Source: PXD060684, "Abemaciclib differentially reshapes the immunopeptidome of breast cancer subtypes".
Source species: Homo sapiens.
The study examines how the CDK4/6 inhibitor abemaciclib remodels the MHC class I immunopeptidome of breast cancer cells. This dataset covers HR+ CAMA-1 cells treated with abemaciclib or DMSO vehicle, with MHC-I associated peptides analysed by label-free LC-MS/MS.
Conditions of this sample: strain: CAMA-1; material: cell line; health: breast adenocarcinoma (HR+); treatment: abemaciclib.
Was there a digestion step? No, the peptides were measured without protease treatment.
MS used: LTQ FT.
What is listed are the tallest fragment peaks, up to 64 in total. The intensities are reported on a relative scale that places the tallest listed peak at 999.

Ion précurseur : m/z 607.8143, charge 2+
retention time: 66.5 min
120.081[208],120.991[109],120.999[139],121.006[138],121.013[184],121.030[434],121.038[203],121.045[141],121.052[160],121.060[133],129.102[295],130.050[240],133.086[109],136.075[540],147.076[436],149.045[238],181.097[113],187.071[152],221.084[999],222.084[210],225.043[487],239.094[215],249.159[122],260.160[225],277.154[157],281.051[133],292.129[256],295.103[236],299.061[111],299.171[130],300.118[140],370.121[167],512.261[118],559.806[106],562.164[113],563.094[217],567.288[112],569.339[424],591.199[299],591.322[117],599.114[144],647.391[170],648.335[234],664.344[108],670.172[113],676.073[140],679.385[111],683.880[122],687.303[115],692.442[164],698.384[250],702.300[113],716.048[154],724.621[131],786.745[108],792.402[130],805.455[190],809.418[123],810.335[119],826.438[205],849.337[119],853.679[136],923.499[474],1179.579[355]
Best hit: YQKFPQYLQ
ID confidence: high, 99%
Modified residues: none | Chemical formula: C59H83N13O15 | Precursor mass error: +0.7 ppm | Intensity explained: 23% | Organism: Bos taurus
Identified fragments:
m/z 147.076: y1
m/z 260.160: y2
m/z 648.335: y5
m/z 923.499: y7
m/z 292.129: b2
m/z 567.288: b4
m/z 664.344: b5
m/z 792.402: b6
m/z 130.050: y1-NH3
m/z 120.081: immonium F
m/z 136.075: immonium Y